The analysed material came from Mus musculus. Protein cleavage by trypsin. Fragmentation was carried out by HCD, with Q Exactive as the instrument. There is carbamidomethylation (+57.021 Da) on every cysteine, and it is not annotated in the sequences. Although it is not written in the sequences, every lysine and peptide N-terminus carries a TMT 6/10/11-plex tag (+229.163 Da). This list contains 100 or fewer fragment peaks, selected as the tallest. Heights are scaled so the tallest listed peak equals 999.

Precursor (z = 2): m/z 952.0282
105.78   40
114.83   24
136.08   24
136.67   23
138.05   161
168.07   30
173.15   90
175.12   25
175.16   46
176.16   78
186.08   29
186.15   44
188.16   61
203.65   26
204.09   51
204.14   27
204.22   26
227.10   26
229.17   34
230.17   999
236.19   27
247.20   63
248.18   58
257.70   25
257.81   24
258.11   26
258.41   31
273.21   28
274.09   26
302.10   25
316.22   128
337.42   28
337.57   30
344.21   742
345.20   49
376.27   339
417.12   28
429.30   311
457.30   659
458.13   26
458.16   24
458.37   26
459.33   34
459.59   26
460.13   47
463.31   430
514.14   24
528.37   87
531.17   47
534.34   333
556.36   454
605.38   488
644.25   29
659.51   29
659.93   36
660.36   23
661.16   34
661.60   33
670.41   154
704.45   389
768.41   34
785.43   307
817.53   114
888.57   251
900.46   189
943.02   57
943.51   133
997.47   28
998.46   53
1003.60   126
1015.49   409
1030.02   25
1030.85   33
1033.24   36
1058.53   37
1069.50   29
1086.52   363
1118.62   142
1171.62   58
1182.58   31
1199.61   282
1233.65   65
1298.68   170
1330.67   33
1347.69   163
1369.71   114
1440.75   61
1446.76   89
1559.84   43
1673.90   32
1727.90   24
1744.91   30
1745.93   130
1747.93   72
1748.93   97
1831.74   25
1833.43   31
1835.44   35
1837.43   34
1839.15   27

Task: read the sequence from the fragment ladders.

The uncharged mass of the precursor at m/z 952.0282 (2+) is 1902.042 Da.

y ladder, read from the C-terminal end, beginning with water plus a proton (19.018):
y1 376.27: +357.25 = K(+229.16)
y2 463.31: +87.04 = S
y3 534.34: +71.03 = A
y4 605.38: +71.04 = A
y5 704.45: +99.07 = V
y6 817.53: +113.08 = L/I
y7 888.57: +71.04 = A
y8 1003.60: +115.03 = D
y9 1118.62: +115.02 = D
y10 1233.65: +115.03 = D
y11 1347.69: +114.04 = N
y12 1446.76: +99.07 = V
y13 1559.84: +113.08 = L/I
Taking the last y ion from MH+ leaves 343.21 = N with the terminal +229.16

For the b series, read from the N-terminus and start from a proton (1.007):
b1 344.21: +343.20 = N with the terminal +229.16
b2 457.30: +113.09 = L/I
b3 556.36: +99.06 = V
b4 670.41: +114.05 = N
b5 785.43: +115.02 = D
b6 900.46: +115.03 = D
b7 1015.49: +115.03 = D
b8 1086.52: +71.03 = A
b9 1199.61: +113.09 = L/I
b10 1298.68: +99.07 = V
b11 1369.71: +71.03 = A
b12 1440.75: +71.04 = A
The whole peptide (MH+ - H2O) lies 444.29 above the last b ion, matching a gap (could be K(+229.16) + S, in either order)

Match = NLVNDDDAIVAASK, mass (calc.) = 1902.046 Da. The masses do not tell L from I, so that choice is not read from the ladders.

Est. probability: 99%
Assignments: {"tag ion": 230.17, "int. DDA": 302.10, "a1": 316.22, "b1": 344.21, "y1": 376.27, "int. DDDA": 417.12, "a2": 429.30, "b2": 457.30, "int. NDDD": 460.13, "y2": 463.31, "a3": 528.37, "y3": 534.34, "b3": 556.36, "y4": 605.38, "b4": 670.41, "y5": 704.45, "b5-NH3": 768.41, "b5": 785.43, "y6": 817.53, "y7": 888.57, "b6": 900.46, "precursor-H2O++": 943.02, "precursor-NH3++": 943.51, "b7-H2O": 997.47, "b7-NH3": 998.46, "y8": 1003.60, "b7": 1015.49, "a8": 1058.53, "b8-NH3": 1069.50, "b8": 1086.52, "y9": 1118.62, "a9": 1171.62, "b9-NH3": 1182.58, "b9": 1199.61, "y10": 1233.65, "b10": 1298.68, "y11-NH3": 1330.67, "y11": 1347.69, "b11": 1369.71, "b12": 1440.75, "y12": 1446.76, "y13": 1559.84}